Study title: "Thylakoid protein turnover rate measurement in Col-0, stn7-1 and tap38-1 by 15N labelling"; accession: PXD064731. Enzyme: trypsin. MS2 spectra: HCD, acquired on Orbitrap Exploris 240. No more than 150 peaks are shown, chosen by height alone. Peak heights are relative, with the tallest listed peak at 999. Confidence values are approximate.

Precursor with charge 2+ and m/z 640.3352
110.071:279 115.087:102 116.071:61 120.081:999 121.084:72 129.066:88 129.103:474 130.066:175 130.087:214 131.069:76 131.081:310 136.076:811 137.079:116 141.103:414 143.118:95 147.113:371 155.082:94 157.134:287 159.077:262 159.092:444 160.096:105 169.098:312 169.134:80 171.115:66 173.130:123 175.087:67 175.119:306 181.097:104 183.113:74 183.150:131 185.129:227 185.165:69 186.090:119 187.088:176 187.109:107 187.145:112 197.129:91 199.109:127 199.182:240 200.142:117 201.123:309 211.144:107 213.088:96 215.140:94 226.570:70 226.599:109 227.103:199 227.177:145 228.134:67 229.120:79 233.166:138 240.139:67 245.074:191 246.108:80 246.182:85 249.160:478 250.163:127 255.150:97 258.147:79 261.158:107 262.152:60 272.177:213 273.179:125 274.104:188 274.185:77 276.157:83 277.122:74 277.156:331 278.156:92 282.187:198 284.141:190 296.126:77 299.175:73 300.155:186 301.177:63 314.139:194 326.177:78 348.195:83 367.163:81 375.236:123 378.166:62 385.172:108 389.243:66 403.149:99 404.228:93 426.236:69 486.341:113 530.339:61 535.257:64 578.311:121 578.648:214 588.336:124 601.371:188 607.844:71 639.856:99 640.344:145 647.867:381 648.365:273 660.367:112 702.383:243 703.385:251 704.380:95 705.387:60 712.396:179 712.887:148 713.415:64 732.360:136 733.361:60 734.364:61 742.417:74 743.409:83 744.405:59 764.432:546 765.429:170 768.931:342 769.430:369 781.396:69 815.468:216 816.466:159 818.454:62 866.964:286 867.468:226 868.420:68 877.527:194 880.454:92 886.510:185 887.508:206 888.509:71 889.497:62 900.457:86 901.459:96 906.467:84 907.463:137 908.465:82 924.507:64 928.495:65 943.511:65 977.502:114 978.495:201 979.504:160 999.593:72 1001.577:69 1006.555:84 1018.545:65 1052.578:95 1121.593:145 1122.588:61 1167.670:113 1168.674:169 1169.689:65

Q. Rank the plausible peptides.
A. SADEIYDLVVR
Estimated probability: 99%

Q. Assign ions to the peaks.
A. immonium Y at 136.076 | y6 at 764.432 | a2 at 131.081 | y1 at 175.119 | b2 at 159.077 | y7 at 877.527 | y5 at 601.371 | b3 at 274.104 | y6 isotope at 765.429 | y9 at 1121.593 | immonium Y isotope at 137.079 | y4 at 486.341 | b4 at 403.149 | y8 at 1006.555 | a3 at 246.108 | y9 isotope at 1122.588

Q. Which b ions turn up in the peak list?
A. b2, b3 and b4.

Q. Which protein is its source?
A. Protein KINASE OF THE OUTER CHLOROPLAST MEMBRANE 1 (KOC1, Q8RWX4), residues 253 to 263; it is shared, with other genes numbering 1.